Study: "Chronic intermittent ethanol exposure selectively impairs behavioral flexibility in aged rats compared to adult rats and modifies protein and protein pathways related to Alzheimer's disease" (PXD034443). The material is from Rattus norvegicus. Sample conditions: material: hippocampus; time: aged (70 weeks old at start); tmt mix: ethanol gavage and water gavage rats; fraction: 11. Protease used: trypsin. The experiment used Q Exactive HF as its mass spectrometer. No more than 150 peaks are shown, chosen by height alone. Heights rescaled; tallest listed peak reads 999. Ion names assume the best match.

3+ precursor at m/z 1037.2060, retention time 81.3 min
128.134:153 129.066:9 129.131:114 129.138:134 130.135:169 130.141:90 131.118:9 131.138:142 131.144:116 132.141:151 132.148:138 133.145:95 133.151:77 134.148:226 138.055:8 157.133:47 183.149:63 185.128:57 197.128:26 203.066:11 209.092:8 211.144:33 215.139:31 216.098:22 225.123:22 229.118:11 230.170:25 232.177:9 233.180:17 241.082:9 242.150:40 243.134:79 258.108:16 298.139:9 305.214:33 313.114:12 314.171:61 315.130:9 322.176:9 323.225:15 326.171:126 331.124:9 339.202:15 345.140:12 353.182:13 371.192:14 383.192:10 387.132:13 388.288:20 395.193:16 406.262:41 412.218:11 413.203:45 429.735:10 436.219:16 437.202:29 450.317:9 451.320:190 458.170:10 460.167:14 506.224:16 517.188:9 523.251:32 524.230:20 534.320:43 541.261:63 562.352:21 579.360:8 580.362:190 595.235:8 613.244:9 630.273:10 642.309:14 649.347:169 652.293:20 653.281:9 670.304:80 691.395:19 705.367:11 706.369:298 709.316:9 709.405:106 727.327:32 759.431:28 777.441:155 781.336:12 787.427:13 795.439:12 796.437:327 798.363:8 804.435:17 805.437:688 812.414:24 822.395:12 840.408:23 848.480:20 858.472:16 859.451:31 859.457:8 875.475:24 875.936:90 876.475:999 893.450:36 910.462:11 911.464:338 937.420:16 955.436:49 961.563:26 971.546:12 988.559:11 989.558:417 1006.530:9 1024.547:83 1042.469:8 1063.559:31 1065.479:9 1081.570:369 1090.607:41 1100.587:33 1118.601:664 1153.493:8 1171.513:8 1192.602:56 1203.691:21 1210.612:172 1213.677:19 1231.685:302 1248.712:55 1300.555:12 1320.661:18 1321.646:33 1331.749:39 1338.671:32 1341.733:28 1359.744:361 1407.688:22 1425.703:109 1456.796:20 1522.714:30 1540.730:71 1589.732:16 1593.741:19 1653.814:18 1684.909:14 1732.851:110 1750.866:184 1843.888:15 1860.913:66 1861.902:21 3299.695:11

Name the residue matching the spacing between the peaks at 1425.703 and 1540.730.
That is a gap of 115.027, so it matches asparagine (N) with deamidation (residue mass 115.027).

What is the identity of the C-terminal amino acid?
K, that is, lysine.

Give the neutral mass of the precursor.
3108.596 Da, calculated as (m/z − 1.00728) × 3.

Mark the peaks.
{"451.320": "y1 +K(+304.21)", "580.362": "y2 +E", "709.405": "y3 +E", "796.437": "y4 +S", "911.464": "y5 +D", "1024.547": "y6 +L", "1081.570": "y7 +G", "1210.612": "y8 +E", "1338.671": "y9 +Q", "1425.703": "y10 +S", "1540.730": "y11 +N(+0.98)", "1653.814": "y12 +L", "1750.866": "y13 +P", "875.936": "y13^2", "406.262": "b1 +(+304.21)-T", "534.320": "b2 +Q", "649.347": "b3 +D", "706.369": "b4 +G", "805.437": "b5 +V", "876.475": "b6 +A", "989.558": "b7 +L", "1118.601": "b8 +E", "1231.685": "b9 +I", "1359.744": "b10 +Q", "1456.796": "b11 +P", "1684.909": "b13 +LN(+0.98)", "562.352": "y2-18", "691.395": "y3-18", "893.450": "y5-18", "1006.530": "y6-18", "1063.559": "y7-18", "1192.602": "y8-18", "1320.661": "y9-18", "1321.646": "y9-17", "1407.688": "y10-18", "1522.714": "y11-18", "1732.851": "y13-18", "1860.913": "y14-18", "787.427": "b5-18", "858.472": "b6-18", "859.451": "b6-17", "971.546": "b7-18", "1100.587": "b8-18", "1213.677": "b9-18", "1341.733": "b10-18", "777.441": "a5", "848.480": "a6", "961.563": "a7", "1090.607": "a8", "1203.691": "a9", "1331.749": "a10", "157.133": "int. AL-28", "183.149": "int. PL-28", "185.128": "int. AL", "203.066": "int. N(+0.98)S", "211.144": "int. PL", "215.139": "int. LE-28", "216.098": "int. SQ", "225.123": "int. LE-18", "229.118": "int. LN(+0.98)", "242.150": "int. IQ", "243.134": "int. LE", "258.108": "int. QE", "313.114": "int. N(+0.98)SQ-18", "314.171": "int. ALE", "315.130": "int. QEG", "326.171": "int. PLN(+0.98)", "331.124": "int. N(+0.98)SQ", "339.202": "int. IQP", "345.140": "int. SQE", "353.182": "int. EIQ-18", "371.192": "int. EIQ", "413.203": "int. PLN(+0.98)S", "460.167": "int. N(+0.98)SQE", "541.261": "int. PLN(+0.98)SQ", "670.304": "int. PLN(+0.98)SQE", "305.214": "intact tag", "128.134": "reporter", "129.131": "reporter", "129.138": "reporter", "130.135": "reporter", "130.141": "reporter", "131.138": "reporter", "131.144": "reporter", "132.141": "reporter", "132.148": "reporter", "133.145": "reporter", "133.151": "reporter", "134.148": "reporter", "1861.902": "y14-18 13C"}

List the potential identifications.
* (+304.21)-TQDGVALEIQPLN(+0.98)SQEGLDSEEK(+304.21)	99%

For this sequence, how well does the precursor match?
Referenced to the computed m/z of 1037.2059, the error is +0.1 ppm.

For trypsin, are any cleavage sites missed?
No missed cleavages.